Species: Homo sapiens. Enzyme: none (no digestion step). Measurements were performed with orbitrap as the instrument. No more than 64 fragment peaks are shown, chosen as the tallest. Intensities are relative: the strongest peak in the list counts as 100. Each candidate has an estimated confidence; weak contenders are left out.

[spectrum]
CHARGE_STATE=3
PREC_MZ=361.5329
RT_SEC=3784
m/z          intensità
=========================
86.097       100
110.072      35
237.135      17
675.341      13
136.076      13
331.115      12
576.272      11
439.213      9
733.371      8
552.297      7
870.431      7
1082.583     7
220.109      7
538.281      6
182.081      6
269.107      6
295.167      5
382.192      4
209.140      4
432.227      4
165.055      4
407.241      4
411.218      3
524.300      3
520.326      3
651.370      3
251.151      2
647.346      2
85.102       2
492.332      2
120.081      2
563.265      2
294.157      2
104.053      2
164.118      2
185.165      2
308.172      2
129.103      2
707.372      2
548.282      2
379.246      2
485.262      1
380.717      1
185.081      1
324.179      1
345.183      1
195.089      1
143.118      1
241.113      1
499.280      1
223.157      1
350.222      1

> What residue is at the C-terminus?
Y, that is, tyrosine.

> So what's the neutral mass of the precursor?
1081.577 Da [(m/z − 1.00728) × 3].

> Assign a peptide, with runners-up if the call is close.
IVHGIMHLY
Conf.: almost certain
Not ruled out: nothing close

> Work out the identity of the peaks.
m/z 182.081: y1
m/z 295.167: y2
m/z 432.227: y3
m/z 563.265: y4
m/z 733.371: y6
m/z 870.431: y7
m/z 350.222: b3
m/z 407.241: b4
m/z 520.326: b5
m/z 651.370: b6
m/z 185.165: a2
m/z 379.246: a4
m/z 492.332: a5
m/z 1082.583: p
m/z 195.089: internal HG
m/z 209.140: internal VH-28
m/z 223.157: internal HL-28
m/z 237.135: internal VH
m/z 241.113: internal MH-28
m/z 251.151: internal HL
m/z 269.107: internal MH
m/z 294.157: internal VHG
m/z 308.172: internal HGI
m/z 382.192: internal IMH
m/z 439.213: internal HGIM
m/z 86.097: imm L/I
m/z 104.053: imm M
m/z 110.072: imm H
m/z 136.076: imm Y

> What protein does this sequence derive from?
BRCA1-associated protein (BRAP, Q7Z569), residues 137 to 145.

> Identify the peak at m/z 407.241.
The peak at m/z 407.241 is the ion b4, which here means the first 4 residues (IVHG), charge 1+.

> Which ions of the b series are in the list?
b3, b4, b5 and b6.

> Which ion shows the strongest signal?
m/z 86.097 is identified as imm L/I, representing the immonium ion of leucine or isoleucine.